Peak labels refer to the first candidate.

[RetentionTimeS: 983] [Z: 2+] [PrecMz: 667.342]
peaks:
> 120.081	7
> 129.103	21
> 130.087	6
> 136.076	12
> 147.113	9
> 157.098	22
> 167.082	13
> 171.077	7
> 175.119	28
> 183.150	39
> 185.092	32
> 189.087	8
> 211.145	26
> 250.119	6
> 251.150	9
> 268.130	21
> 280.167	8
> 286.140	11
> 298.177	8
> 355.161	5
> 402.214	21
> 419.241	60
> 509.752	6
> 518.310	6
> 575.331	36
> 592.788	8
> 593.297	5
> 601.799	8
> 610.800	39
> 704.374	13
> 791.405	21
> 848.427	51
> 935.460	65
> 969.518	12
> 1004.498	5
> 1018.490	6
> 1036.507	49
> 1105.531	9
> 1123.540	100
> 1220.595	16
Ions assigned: {"y1 +R": 175.119, "y3 +PF": 419.241, "y4 +V": 518.310, "y5 +G": 575.331, "y6 +E": 704.374, "y7 +S": 791.405, "y8 +G": 848.427, "y9 +S": 935.460, "y10 +T": 1036.507, "y11 +S": 1123.540, "y12 +P": 1220.595, "y12^2+": 610.800, "b2 +LP": 211.145, "b3 +S": 298.177, "y3-NH3": 402.214, "y10-H2O": 1018.490, "y10-H2O^2+": 509.752, "y11-H2O": 1105.531, "y12-H2O^2+": 601.799, "b3-H2O": 280.167, "a2": 183.150, "int GV-CO": 129.103, "int GV": 157.098, "int PS-H2O": 167.082, "int ST-H2O": 171.077, "int PS": 185.092, "int ST": 189.087, "int PST-H2O": 268.130, "int PST": 286.140, "immonium F": 120.081}
Possible peptides:
1. LPSTSGSEGVPFR (0.99)
Modified residues: none
Matched intensity: 91%
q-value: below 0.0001
Protein: Ephrin type-A receptor 2 (EPHA2, P29317)
Observed mass: 1332.669 Da
Order not shown by the fragments: P11-F12

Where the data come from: Sample organism: Homo sapiens. The sample: strain: Panc-1; material: pancreatic ductal adenocarcinoma cells; treatment: pull-down with bait Flag-PAI-1; extract: anti-Flag immunoprecipitate. The protease used was trypsin. Fragmentation by HCD; spectra measured on Q Exactive Plus.